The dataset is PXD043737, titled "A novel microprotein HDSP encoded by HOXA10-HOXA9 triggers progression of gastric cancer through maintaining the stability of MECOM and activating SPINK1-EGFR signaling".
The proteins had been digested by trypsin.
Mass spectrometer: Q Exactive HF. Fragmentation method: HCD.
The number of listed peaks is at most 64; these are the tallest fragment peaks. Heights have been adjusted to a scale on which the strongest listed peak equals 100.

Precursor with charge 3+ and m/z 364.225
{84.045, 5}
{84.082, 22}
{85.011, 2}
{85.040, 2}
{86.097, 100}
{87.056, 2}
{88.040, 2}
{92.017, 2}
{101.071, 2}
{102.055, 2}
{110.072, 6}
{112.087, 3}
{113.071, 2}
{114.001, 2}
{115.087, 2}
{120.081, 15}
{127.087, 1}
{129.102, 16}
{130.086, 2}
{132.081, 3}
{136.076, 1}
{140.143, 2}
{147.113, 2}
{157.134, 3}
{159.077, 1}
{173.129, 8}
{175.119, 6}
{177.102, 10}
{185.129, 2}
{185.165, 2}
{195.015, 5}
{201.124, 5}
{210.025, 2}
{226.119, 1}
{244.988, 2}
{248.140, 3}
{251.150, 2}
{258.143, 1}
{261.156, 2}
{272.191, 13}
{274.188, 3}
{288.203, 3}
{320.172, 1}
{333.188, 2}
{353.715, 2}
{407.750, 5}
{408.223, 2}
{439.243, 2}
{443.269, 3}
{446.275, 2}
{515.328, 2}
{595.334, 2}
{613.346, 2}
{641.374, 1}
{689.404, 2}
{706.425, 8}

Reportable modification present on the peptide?
No.

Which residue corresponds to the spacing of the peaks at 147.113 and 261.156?
They sit 114.043 apart, and that matches asparagine (N) (residue mass 114.043).

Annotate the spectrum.
84.08	immonium K-17
86.10	immonium L/I
87.06	immonium N
120.08	immonium F
129.10	y(1)-18
130.09	y(1)-17
147.11	y(1)
157.13	a(2)
159.08	internal-AS
173.13	internal-SL-28
185.13	b(2)
201.12	internal-SL
258.14	internal-SLG
261.16	y(2)
353.72	y(6)^2
408.22	y(3)
446.28	internal-GLKF
689.40	y(6)-17
706.43	y(6)

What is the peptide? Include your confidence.
LASLGLKFNK - 0.98

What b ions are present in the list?
b2.